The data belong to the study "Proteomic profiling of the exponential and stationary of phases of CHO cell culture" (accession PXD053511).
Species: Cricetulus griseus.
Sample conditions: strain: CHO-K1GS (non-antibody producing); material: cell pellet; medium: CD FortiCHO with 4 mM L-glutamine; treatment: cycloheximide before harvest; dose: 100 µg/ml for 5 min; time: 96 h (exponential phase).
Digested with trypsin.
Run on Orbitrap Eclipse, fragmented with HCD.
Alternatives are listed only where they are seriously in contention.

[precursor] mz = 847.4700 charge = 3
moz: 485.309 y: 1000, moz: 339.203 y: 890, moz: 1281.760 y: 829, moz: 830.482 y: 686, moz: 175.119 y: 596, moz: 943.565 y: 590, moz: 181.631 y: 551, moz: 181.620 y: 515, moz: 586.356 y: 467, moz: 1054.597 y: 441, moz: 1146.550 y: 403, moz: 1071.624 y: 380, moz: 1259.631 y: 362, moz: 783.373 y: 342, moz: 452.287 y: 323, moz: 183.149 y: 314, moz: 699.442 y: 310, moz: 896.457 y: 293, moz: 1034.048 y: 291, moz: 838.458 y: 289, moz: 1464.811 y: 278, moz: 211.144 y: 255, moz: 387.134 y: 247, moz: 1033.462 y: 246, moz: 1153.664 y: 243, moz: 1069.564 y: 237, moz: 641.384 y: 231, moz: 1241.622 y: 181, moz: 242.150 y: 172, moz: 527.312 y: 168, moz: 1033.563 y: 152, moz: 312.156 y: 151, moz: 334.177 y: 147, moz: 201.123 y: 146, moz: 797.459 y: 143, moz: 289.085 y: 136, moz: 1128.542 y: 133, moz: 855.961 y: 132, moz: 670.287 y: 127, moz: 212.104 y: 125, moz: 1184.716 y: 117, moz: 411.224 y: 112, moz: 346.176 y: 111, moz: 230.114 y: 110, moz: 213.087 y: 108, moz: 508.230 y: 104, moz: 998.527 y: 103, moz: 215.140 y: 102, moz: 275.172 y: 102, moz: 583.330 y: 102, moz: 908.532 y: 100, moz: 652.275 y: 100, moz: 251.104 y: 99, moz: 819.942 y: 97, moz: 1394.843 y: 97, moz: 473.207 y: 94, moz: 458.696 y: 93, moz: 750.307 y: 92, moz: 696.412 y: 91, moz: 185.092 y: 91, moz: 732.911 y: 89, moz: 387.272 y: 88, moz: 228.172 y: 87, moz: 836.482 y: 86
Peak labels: y2+ at 275.172, y4+ at 485.309, y5+ at 586.356, y6+ at 699.442, y7+ at 830.482, y8+ at 943.565, y9+ at 1071.624, y10+ at 1184.716, y11+ at 1281.760, y11++ at 641.384, y12+ at 1394.843, b2+ at 251.104, b6+ at 750.307, b9+ at 1033.462, b10+ at 1146.550, b11+ at 1259.631, y9-NH3+ at 1054.597, y9-H2O++ at 527.312, b3-H2O+ at 346.176, b10-H2O+ at 1128.542, b11-H2O+ at 1241.622, int. LP-CO at 183.149, int. PS at 185.092, int. SL at 201.123, int. LP at 211.144, int. LT at 215.140, int. IQ at 242.150, int. PIQ at 339.203, int. PEC[+57.0215] at 387.134, int. LPIQ at 452.287, int. PIQIM at 583.330, int. PEC[+57.0215]PSV at 670.287, int. PIQIML at 696.412
Peptide candidates: {"YSLPEC[+57.0215]PSVILPIQIMLTPLQK": "confident"}
Modified residues: carbamidomethylation on C6; Molecular formula: C117H194N26O32S2; Theoretical neutral mass: 2539.3794 Da; Matched intensity: 62%; Bonds covered: 13 of 21; Neutral mass: 2539.388 Da; Stretches of unproven order: Y1-S2, L3-C6, P7-V9, P19-L20, Q21-K22